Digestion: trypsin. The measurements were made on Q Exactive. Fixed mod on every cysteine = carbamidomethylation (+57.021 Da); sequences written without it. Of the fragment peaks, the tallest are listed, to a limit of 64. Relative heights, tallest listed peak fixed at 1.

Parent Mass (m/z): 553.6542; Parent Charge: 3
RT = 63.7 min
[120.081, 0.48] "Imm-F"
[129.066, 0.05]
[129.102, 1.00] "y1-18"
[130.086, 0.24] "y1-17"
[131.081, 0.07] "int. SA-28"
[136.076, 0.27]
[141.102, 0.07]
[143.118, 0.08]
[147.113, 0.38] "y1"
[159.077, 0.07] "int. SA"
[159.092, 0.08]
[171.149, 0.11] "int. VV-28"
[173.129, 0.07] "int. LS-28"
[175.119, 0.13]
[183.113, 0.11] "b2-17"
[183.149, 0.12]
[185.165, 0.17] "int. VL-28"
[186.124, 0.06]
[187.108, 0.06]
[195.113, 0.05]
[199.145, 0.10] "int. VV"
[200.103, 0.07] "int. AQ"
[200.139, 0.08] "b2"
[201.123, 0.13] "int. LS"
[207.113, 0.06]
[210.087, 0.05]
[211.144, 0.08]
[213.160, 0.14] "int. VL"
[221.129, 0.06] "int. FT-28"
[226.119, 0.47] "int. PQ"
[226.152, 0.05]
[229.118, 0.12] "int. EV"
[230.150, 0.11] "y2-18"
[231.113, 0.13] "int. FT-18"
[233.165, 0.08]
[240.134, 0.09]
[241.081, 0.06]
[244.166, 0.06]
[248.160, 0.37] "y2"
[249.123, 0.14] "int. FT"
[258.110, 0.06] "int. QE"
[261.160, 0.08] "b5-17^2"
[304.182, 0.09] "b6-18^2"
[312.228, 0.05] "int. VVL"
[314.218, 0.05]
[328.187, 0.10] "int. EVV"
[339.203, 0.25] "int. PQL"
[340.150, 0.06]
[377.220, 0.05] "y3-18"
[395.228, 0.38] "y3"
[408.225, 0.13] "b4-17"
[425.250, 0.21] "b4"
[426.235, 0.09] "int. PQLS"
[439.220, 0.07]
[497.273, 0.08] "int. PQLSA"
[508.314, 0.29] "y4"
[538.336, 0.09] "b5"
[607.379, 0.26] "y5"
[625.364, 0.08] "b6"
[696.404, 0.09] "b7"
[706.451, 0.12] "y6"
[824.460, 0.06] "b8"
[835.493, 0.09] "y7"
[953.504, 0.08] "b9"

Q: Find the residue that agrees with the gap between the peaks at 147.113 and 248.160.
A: Gap of 101.047 observed, consistent with residue mass 101.048 for threonine (T).

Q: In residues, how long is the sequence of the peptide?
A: A total of 15 residues.

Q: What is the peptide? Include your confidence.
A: KAPQLSAQEVVLFTK (prob. 99%)

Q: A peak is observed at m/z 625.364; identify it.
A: The peak at m/z 625.364 is assigned to b6, which represents the first 6 residues (KAPQLS), charge 1+.

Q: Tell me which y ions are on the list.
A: y1, y2, y3, y4, y5, y6 and y7.